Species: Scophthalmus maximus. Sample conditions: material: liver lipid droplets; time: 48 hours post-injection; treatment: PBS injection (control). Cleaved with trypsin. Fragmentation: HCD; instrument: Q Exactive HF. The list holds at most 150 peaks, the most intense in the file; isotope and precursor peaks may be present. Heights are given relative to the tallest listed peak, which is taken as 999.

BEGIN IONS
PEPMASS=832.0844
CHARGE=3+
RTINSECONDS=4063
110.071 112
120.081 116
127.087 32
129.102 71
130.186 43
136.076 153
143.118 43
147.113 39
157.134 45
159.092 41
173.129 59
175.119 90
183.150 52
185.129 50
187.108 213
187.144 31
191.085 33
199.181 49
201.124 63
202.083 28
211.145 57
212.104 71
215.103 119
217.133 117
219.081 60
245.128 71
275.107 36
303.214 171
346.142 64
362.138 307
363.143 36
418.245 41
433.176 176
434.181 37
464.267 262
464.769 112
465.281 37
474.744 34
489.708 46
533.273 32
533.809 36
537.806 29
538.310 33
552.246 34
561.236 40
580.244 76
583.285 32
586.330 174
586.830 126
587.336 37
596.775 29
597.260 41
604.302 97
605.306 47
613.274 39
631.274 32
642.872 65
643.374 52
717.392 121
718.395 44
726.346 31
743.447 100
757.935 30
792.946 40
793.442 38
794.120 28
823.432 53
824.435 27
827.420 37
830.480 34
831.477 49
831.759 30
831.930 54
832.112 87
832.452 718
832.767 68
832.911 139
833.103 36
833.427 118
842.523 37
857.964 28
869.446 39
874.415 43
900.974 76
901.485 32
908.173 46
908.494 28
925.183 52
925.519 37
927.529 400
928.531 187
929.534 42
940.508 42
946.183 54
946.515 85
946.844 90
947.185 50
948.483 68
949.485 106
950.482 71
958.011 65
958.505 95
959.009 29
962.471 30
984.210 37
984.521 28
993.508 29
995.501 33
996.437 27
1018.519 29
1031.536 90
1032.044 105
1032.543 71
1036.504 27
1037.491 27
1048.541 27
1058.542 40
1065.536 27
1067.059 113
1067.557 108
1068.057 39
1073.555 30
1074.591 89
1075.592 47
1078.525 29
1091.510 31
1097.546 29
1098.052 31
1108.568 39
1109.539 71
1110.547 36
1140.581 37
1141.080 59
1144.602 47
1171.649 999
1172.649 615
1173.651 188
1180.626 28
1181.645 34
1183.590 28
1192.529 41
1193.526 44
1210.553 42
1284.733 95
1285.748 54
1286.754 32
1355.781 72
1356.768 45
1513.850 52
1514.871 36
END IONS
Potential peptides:
- DVM(+15.99)AFNSEAGTALPFPIIADDKR	99%
Modifications: oxidation on M3
Molecular formula: C110H172N28O36S
Cleavages seen: 19 of 22
Neutral mass: 2493.231 Da
Identified fragments: y1 (175.119), y2 (303.214), y3 (418.245), y4 (533.273), y5 (604.302), y6 (717.392), y7 (830.480), y8 (927.529), y8(2+) (464.267), y9 (1074.591), y9(2+) (537.806), y10 (1171.649), y10(2+) (586.330), y11 (1284.733), y11(2+) (642.872), y12 (1355.781), y14 (1513.850), y15(2+) (792.946), y17(2+) (900.974), y18(2+) (958.011), y19(2+) (1031.536), y20(2+) (1067.059), y21(2+) (1140.581), b2 (215.103), b3 (362.138), b4 (433.176), b5 (580.244), y18-NH3(2+) (949.485), y20-NH3(2+) (1058.542), y21-CH4SO(2+) (1108.568), a2 (187.108), int. AL-CO (157.134), int. LP-CO (183.150), int. AL (185.129), int. M(+15.99)A-CO (191.085), int. NS (202.083), int. LP (211.145), int. PF-CO (217.133), int. M(+15.99)A (219.081), int. PF (245.128), immonium F (120.081), b3 13C (363.143), b4 13C (434.181), y8(2+) 13C (464.769), y9(2+) 13C (538.310), y10(2+) 13C (586.830), y10(2+) 13C2 (587.336), y5 13C (605.306), y11(2+) 13C (643.374), y6 13C (718.395), y15(2+) 13C (793.442), y8 13C (928.531), y8 13C2 (929.534), y18(2+) 13C (958.505), y18(2+) 13C2 (959.009), y19(2+) 13C (1032.044), y19(2+) 13C2 (1032.543), y20(2+) 13C (1067.557), y20(2+) 13C2 (1068.057), y9 13C (1075.592), y21(2+) 13C (1141.080), y10 13C (1172.649), y10 13C2 (1173.651), y11 13C (1285.748), y11 13C2 (1286.754)